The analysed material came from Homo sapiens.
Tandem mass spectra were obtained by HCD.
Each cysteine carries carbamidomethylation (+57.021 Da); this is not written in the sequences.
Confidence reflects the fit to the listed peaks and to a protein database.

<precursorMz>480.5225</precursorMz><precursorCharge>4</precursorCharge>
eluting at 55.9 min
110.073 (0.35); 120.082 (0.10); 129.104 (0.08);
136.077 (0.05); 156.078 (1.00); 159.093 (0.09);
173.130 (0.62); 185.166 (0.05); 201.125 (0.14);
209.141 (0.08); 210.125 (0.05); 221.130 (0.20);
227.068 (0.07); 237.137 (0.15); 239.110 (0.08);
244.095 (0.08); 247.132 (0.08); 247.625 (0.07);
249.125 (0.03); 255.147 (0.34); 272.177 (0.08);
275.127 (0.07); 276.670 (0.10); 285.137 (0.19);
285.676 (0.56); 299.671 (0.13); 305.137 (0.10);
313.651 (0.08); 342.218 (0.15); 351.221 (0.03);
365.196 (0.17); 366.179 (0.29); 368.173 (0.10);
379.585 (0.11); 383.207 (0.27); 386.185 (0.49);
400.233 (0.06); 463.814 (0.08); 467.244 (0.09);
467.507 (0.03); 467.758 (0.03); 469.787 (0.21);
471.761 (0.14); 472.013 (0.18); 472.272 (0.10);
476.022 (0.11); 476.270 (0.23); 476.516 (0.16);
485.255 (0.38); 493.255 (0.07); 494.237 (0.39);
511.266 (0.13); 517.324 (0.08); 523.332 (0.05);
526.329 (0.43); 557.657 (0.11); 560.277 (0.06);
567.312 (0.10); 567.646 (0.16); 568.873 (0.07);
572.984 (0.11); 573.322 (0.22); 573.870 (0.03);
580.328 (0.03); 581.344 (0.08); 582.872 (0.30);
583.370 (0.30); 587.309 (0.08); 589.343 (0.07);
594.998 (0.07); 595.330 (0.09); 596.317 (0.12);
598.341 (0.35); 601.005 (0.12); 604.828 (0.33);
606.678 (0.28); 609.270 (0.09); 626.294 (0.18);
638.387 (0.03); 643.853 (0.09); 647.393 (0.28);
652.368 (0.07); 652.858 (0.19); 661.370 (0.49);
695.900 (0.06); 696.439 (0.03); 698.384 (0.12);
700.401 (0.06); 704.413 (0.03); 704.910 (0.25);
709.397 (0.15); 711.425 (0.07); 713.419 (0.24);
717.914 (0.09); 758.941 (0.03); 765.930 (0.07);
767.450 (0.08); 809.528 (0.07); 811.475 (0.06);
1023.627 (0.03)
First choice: TFHVLLARLLEDQQVH
Est. probability: 99%
Matched intensity: 67% | Backbone bonds with an ion: 14 of 15 | From protein: Ciliary neurotrophic factor (CNTF, P26441) | Organism: Homo sapiens | Order not shown by the fragments: A7-R8
Matched peaks: 156.078 = y1, 255.147 = y2, 383.207 = y3, 511.266 = y4, 626.294 = y5, 313.651 = y5^2+, 604.828 = y10^2+, 661.370 = y11^2+, 717.914 = y12^2+, 767.450 = y13^2+, 557.657 = y14^3+, 606.678 = y15^3+, 249.125 = b2, 386.185 = b3, 485.255 = b4, 598.341 = b5, 299.671 = b5^2+, 711.425 = b6, 469.787 = b8^2+, 526.329 = b9^2+, 351.221 = b9^3+, 582.872 = b10^2+, 647.393 = b11^2+, 704.910 = b12^2+, 237.137 = y2-H2O, 365.196 = y3-H2O, 366.179 = y3-NH3, 493.255 = y4-H2O, 494.237 = y4-NH3, 247.625 = y4-NH3^2+, 609.270 = y5-NH3, 305.137 = y5-NH3^2+, 596.317 = y10-NH3^2+, 652.368 = y11-H2O^2+, 652.858 = y11-NH3^2+, 709.397 = y12-NH3^2+, 758.941 = y13-NH3^2+, 368.173 = b3-H2O, 467.244 = b4-H2O, 580.328 = b5-H2O, 517.324 = b9-H2O^2+, 573.870 = b10-H2O^2+, 638.387 = b11-H2O^2+, 695.900 = b12-H2O^2+, 221.130 = a2, 476.022 = parent-H2O^4+, 476.270 = parent-NH3^4+, 244.095 = int(DQ), 285.137 = int(FH), 110.073 = H immonium, 120.082 = F immonium, 476.516 = parent-NH3^4+ M+1, 583.370 = b10^2+ M+1